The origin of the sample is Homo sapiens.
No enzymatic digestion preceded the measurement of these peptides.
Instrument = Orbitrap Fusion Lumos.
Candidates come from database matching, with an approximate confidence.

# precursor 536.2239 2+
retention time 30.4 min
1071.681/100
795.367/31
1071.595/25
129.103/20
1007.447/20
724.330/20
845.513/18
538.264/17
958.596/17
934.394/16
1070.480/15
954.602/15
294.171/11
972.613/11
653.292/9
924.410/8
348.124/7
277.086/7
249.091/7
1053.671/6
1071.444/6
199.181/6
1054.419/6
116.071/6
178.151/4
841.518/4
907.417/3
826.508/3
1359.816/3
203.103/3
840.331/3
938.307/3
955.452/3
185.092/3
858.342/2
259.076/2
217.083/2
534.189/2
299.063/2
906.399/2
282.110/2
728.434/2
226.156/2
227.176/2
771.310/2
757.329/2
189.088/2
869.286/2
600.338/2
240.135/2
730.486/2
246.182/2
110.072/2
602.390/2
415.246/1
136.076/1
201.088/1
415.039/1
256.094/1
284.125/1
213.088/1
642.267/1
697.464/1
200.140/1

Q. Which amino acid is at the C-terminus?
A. Alanine (A).

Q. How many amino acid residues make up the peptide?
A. The peptide is 9 residues long.

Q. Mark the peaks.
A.
* 538.26 = y4
* 653.29 = y5
* 724.33 = y6
* 795.37 = y7
* 924.41 = y8
* 277.09 = b2
* 348.12 = b3
* 534.19 = b5
* 201.09 = y2-18
* 906.40 = y8-18
* 213.09 = b2-64
* 259.08 = b2-18
* 284.13 = b3-64
* 249.09 = a2
* 1071.44 = p
* 136.08 = imm Y

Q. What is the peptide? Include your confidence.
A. M[Oxidation]EAADYREA
Conf.: 99%
Also possible: n/a

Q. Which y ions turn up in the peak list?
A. y4, y5, y6, y7 and y8.

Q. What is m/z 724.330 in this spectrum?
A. You are looking at y6 at m/z 724.330, which corresponds to the last 6 residues (ADYREA), charge 1+.

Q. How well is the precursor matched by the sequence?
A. Theoretical m/z 536.2242; mass error -0.6 ppm.